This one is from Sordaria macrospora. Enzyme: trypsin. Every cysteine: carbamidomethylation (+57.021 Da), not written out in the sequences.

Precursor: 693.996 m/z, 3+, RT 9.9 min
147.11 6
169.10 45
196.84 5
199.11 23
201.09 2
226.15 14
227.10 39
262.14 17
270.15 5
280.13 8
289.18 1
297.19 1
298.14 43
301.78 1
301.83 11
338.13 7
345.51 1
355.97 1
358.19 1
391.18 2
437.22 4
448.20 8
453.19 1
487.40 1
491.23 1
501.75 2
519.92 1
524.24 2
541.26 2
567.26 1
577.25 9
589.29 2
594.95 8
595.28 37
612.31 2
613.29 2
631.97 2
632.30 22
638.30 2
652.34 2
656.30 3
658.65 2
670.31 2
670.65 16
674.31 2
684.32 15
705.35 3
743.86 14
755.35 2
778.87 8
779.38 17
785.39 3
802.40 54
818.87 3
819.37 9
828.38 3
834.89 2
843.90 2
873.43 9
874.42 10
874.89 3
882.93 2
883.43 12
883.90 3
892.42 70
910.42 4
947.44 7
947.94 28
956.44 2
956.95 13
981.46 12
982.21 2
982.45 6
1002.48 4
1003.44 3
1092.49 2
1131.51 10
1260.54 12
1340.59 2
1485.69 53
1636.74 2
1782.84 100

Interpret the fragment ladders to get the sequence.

The precursor's neutral mass is 2078.966 Da, given m/z 693.996 and charge 3+.

The y-ion series, read from the C-terminus, with a start of 19.018 (water plus a proton):
y1 147.11: +128.09 = K
y2 262.14: +115.03 = D
y3 391.18: +129.04 = E
y4 448.20: +57.02 = G
y5 577.25: +129.05 = E
y6 705.35: +128.10 = K
y7 802.40: +97.05 = P
y8 873.43: +71.03 = A
y9 1002.48: +129.05 = E
y10 1131.51: +129.03 = E
y11 1260.54: +129.03 = E
y13 1485.69: +225.15 = a gap, perhaps K + P
y ion 1782.84: +297.15 = a gap of unknown composition
Gap from the last y ion to MH+: 297.13 = a gap of unknown composition

b ions: N-terminus first, starting mass one proton (1.007):
b2 169.10: +168.09 = a gap, perhaps A + P
b3 298.14: +129.04 = E
b5 524.24: +226.10 = a gap, perhaps E + P
b6 595.28: +71.04 = A

What the steps support is <168.09>E<226.10>A<225.15>EEEAPKEGEDK; they leave the rest open.

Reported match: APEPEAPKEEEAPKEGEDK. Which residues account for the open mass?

The gap of 168.09 is AP, calculated 168.090.
The gap of 226.10 is PE, calculated 226.095.
The gap of 225.15 is PK, calculated 225.148.
Whole peptide: calculated 2078.964 Da, measured 2078.966.

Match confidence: 0.99
Interpreted peaks:
1782.84,y16
802.40,y7
1485.69,y13
169.10,b2
298.14,b3
227.10,int(PE)
595.28,b6
947.94,y17-17^2
199.11,int(PE-28)
262.14,y2
684.32,int(PKEEEA)
226.15,int(PK)
743.86,b14-17^2
883.43,y16-17^2
1260.54,y11
1131.51,y10
873.43,y8
577.25,y5
594.95,y16^3
280.13,b3-18
778.87,y14^2
448.20,y4
947.44,y17-18^2
147.11,y1
270.15,a3
437.22,y8^2
1002.48,y9
705.35,y6
501.75,y9^2
670.31,y18^3
834.89,y15-17^2
541.26,int(PKEGE)
956.44,y17^2
882.93,y16-18^2
524.24,b5
674.31,b7-18
391.18,y3
201.09,int(EA)
297.19,int(APK)